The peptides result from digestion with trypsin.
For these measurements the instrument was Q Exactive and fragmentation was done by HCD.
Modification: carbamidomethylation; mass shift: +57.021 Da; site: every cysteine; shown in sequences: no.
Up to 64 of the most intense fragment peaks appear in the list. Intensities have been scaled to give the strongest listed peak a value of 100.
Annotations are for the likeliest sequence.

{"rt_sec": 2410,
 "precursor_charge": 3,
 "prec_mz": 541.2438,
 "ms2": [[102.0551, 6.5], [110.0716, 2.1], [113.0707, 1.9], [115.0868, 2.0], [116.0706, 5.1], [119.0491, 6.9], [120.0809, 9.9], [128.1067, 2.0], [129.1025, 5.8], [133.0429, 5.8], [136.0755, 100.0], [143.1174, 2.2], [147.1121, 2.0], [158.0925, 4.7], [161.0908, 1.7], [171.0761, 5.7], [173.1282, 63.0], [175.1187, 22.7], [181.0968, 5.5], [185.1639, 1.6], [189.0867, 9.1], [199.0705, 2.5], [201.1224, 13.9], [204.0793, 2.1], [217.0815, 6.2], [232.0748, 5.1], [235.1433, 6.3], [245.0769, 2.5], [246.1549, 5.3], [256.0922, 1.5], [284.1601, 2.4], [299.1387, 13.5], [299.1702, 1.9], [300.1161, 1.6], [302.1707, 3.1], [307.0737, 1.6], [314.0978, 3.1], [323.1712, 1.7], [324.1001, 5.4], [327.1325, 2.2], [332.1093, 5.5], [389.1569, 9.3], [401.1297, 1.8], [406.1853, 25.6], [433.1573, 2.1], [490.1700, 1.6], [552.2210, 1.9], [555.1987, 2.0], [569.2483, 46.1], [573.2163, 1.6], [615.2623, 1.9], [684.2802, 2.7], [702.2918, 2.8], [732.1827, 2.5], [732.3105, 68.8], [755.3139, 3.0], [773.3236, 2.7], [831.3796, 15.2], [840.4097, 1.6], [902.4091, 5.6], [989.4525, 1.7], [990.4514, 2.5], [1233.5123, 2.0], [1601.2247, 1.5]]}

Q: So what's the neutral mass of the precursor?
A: Subtract 1.00728 from the m/z and multiply the result by 3: 1620.710 Da.

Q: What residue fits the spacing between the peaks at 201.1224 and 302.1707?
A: The step is 101.0483; threonine (T) has residue mass 101.0477 and matches it.

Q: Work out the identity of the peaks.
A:
y1 +R 175.1187
y2 +A 246.1549
y3 +C 406.1853
y4 +Y 569.2483
y5 +Y 732.3105
y6 +V 831.3796
y7 +A 902.4091
y8 +S 989.4525
y10 +ED 1233.5123
b2 +SL 201.1224
b3 +T 302.1707
y1-NH3 158.0925
y3-NH3 389.1569
y4-NH3 552.2210
b3-H2O 284.1601
b6-H2O 615.2623
b7-H2O 702.2918
b8-H2O 773.3236
a2 173.1282
int(TS-CO) 161.0908
int(TS-H2O) 171.0761
int(TS) 189.0867
int(SE-H2O) 199.0705
int(CA-CO) 204.0793
int(SE) 217.0815
int(CA) 232.0748
int(ED) 245.0769
int(YY-CO) 299.1387
int(SED-H2O) 314.0978
int(YC) 324.1001
int(YY) 327.1325
int(SED) 332.1093
int(TSED) 433.1573
E immonium 102.0551
C(cam) immonium 133.0429
Y immonium 136.0755

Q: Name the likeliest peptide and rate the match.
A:
  SLTSEDSAVYYCAR | 99%

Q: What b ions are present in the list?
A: b2 and b3.